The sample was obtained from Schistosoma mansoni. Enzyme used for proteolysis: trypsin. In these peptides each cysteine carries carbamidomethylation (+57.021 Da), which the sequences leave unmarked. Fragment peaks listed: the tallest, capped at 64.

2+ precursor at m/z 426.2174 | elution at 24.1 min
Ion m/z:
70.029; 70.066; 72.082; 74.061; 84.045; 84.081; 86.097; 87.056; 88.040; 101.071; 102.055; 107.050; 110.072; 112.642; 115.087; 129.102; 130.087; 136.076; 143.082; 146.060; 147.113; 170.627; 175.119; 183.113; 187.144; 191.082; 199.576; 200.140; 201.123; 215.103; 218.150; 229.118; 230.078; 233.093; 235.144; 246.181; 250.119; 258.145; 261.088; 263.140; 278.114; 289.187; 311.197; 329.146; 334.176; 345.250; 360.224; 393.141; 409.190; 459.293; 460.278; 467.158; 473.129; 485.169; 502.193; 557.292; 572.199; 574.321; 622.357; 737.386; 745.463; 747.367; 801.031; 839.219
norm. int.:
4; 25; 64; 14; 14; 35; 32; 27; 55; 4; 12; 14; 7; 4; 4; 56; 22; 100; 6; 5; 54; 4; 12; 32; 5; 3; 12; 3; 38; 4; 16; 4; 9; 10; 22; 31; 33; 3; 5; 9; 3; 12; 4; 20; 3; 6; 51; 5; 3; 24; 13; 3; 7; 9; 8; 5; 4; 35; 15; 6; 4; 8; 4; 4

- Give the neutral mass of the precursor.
  Neutral mass: 850.420 Da; formula: (m/z − 1.00728) × 2.

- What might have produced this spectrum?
  #1 NYNDVVK (high)

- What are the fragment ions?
  y1 (147.113), y2 (246.181), y3 (345.250), y4 (460.278), y5 (574.321), y6 (737.386), b2 (278.114), y1-H2O (129.102), y1-NH3 (130.087), y5-NH3 (557.292), b2-NH3 (261.088), a1 (87.056), a2 (250.119), int NDV (329.146), int YND (393.141), immonium V (72.082), immonium K-NH3 (84.081), immonium D (88.040), immonium Y (136.076)

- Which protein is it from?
  Protein disulfide-isomerase (G4LYC3), residues 370 to 376 (shared; other genes: 1).